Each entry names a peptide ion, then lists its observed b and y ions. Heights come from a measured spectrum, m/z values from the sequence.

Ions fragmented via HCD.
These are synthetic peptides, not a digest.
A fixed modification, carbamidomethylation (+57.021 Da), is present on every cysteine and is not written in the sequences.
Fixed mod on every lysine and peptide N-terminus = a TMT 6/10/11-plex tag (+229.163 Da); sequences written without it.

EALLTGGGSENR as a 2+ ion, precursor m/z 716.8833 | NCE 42
175.119	55	y1
289.162	70	y2
359.213	93	b1
418.204	4	y3
430.250	100	b2
505.237	3	y4
543.334	82	b3
562.258	5	y5
619.279	6	y6
656.418	37	b4
676.301	15	y7
757.466	11	b5
777.349	20	y8
814.487	5	b6
871.509	6	b7
890.433	14	y9
928.530	6	b8
1003.517	8	y10
1015.562	3	b9
1074.554	17	y11
1144.605	2	b10

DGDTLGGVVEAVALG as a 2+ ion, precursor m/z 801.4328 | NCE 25
189.123	11	y2
260.160	5	y3
731.377	16	b5
788.399	11	b6
845.420	26	b7
944.489	100	b8
1043.557	37	b9
1172.600	21	b10
1243.637	42	b11
1342.705	16	b12
1413.742	11	b13

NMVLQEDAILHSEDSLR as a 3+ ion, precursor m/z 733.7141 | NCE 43
175.119	38	y1
288.203	5	y2
344.213	42	b1
375.235	48	y3
422.201	13	y7 2+
475.254	78	b2
490.262	13	y4
574.322	100	b3
619.305	10	y5
687.406	56	b4
706.337	45	y6
815.465	19	b5
843.396	31	y7
944.507	5	b6
956.480	18	y8
1059.534	28	b7
1069.564	4	y9
1130.571	11	b8
1140.601	3	y10
1243.655	2	b9
1255.628	2	y11

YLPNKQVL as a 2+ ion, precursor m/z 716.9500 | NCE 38
231.170	7	y2
393.234	100	b1
464.295	2	y6 2+
506.318	56	b2
537.839	15	b5 2+
601.869	40	b6 2+
603.370	2	b3
651.403	16	b7 2+
716.487	7	y4
830.530	4	y5
927.582	47	y6
1040.667	11	y7

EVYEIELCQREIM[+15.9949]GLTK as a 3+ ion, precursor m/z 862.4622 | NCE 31
359.213	100	b1
376.276	59	y1
458.281	73	b2
477.323	53	y2
590.407	14	y3
596.850	5	y8 2+
621.345	36	b3
647.429	49	y4
660.879	8	y9 2+
740.894	14	y10 2+
750.387	69	b4
775.398	29	b10 2+
794.464	32	y5
797.436	71	y11 2+
839.919	27	b11 2+
861.958	37	y12 2+
896.461	22	b12 2+
907.548	14	y6
918.500	39	y13 2+
969.979	10	b13 2+
983.021	22	y14 2+
992.514	88	b6
998.490	7	b14 2+
1036.591	17	y7
1055.031	10	b15 2+
1064.553	53	y15 2+
1105.598	51	b7
1114.087	46	y16 2+
1265.629	17	b8
1393.687	5	b9

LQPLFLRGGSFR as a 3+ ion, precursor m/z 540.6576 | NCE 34
175.119	60	y1
343.254	30	b1
471.313	100	b2
523.262	40	y5
549.355	20	b7 2+
575.330	30	y10 2+
639.359	20	y11 2+
649.893	20	b10 2+
681.450	20	b4
723.427	30	b11 2+
828.518	10	b5